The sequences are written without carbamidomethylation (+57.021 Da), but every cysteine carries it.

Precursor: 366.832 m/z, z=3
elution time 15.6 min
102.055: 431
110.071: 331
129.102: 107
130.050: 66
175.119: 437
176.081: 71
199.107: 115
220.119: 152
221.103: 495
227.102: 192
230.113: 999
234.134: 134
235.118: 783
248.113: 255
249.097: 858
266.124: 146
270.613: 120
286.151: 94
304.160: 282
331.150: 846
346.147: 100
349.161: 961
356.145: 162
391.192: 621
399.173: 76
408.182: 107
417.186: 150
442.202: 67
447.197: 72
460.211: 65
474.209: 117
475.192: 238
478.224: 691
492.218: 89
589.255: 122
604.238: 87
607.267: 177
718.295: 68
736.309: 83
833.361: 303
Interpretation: QHPEESSER (confident)
Modifications: none
Molecular formula: C43H67N15O19
Intensity explained: 63%
Cleavages seen: 7 of 8
Protein match: Tight junction protein 1 (TJP1, Q07157)
Fragment assignments: [(102.06, "imm. E"), (110.07, "imm. H"), (175.12, "y1"), (199.11, "internal PE-CO"), (227.10, "internal PE"), (235.12, "internal HP"), (248.11, "b2-H2O"), (249.10, "b2-NH3"), (266.12, "b2"), (286.15, "y2-H2O"), (304.16, "y2"), (346.15, "b3-NH3"), (356.15, "internal PEE"), (391.19, "y3"), (408.18, "y7-H2O^2"), (417.19, "y7^2"), (460.21, "y4-H2O"), (474.21, "b4-H2O"), (475.19, "b4-NH3"), (478.22, "y4"), (492.22, "b4"), (589.26, "y5-H2O"), (604.24, "b5-NH3"), (607.27, "y5"), (718.30, "y6-H2O"), (736.31, "y6"), (833.36, "y7")]

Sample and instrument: The material is from Homo sapiens. Sample details: material: primary fallopian tube epithelial cells. Cleavage enzyme: trypsin. Fragmented using HCD.